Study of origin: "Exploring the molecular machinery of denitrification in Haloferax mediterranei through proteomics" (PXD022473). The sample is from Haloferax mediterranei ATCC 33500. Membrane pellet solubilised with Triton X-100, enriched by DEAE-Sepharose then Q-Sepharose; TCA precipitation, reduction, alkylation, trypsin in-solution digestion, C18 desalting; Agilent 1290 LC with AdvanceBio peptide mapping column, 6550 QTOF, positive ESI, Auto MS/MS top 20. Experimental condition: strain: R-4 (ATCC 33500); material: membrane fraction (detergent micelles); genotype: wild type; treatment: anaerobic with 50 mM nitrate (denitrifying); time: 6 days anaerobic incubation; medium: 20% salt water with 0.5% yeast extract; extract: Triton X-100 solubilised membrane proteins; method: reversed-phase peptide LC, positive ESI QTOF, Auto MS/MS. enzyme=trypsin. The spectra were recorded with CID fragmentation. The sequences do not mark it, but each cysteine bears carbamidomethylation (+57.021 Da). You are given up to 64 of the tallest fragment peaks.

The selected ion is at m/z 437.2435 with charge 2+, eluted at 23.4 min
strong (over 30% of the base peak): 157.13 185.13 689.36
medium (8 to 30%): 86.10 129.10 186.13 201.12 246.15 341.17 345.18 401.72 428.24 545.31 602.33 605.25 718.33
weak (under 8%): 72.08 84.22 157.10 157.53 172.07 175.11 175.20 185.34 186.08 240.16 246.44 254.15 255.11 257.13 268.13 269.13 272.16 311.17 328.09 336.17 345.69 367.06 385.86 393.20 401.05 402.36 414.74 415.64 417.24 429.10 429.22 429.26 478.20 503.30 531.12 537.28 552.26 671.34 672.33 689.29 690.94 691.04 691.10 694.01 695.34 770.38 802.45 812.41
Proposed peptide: ALSGQLER (fairly high)
Formula: C36H64N12O13
Monoisotopic mass: 872.4716 Da
Precursor mass error: +1.0 ppm
Intensity explained: 63%
Source protein: Flavin-dependent dehydrogenase (ydiS, I3R859)
Organism: Haloferax mediterranei
Measured neutral mass: 872.472 Da
Residues the ladder does not order: Q5-R8
Peaks accounted for: 545.31 -> y4 | 602.33 -> y5 +G | 689.36 -> y6 +S | 345.18 -> y6++ | 802.45 -> y7 +L | 401.72 -> y7++ | 185.13 -> b2 +AL | 272.16 -> b3 +S | 671.34 -> y6-H2O | 672.33 -> y6-NH3 | 254.15 -> b3-H2O | 311.17 -> b4-H2O | 157.13 -> a2 | 428.24 -> parent-H2O++ | 201.12 -> internal LS | 86.10 -> imm(L/I)